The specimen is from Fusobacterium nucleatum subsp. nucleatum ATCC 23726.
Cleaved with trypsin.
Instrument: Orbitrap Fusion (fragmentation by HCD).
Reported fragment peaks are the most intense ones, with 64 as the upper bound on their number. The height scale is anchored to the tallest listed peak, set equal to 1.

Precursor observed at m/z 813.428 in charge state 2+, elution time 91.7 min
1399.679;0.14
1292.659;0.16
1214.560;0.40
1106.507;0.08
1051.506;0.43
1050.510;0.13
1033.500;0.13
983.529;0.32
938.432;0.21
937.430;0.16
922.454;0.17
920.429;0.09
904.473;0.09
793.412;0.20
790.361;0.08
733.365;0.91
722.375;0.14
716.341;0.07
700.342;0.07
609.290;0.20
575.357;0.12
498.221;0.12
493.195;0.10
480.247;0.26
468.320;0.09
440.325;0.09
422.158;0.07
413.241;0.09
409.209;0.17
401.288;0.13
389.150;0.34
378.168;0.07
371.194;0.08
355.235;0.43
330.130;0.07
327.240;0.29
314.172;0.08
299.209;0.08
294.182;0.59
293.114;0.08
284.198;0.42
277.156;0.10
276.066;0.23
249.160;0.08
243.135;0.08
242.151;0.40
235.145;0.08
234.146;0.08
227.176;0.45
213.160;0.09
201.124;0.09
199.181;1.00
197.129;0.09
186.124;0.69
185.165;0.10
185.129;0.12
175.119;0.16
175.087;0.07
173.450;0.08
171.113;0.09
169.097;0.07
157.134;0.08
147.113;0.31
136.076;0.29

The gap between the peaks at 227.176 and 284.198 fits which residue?
Gap of 57.022 observed, consistent with residue mass 57.021 for glycine (G).

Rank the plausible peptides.
LLGKYEEALEADFK
ID confidence: 99%

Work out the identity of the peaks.
147.113	y1
294.182	y2
409.209	y3
480.247	y4
609.290	y5
722.375	y6
793.412	y7
922.454	y8
1051.506	y9
1214.560	y10
1399.679	y12
700.342	y12^2
227.176	b2
284.198	b3
575.357	b5
904.473	b8
277.156	y2-17
199.181	a2
157.134	internal AL-28
171.113	internal LG
185.129	internal AL
186.124	internal GK
243.135	internal LE
293.114	internal YE
299.209	internal LGK
314.172	internal EAL
330.130	internal EEA
422.158	internal YEE
493.195	internal YEEA
136.076	immonium Y

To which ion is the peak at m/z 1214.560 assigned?
For m/z 1214.560, the assignment is y10: the last 10 residues (YEEALEADFK), charge 1+.

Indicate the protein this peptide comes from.
Tetratricopeptide repeat protein (HMPREF0397_0477, D5RB92), residues 231 to 244.

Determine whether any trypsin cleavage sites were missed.
The number of missed sites is 1: after K4.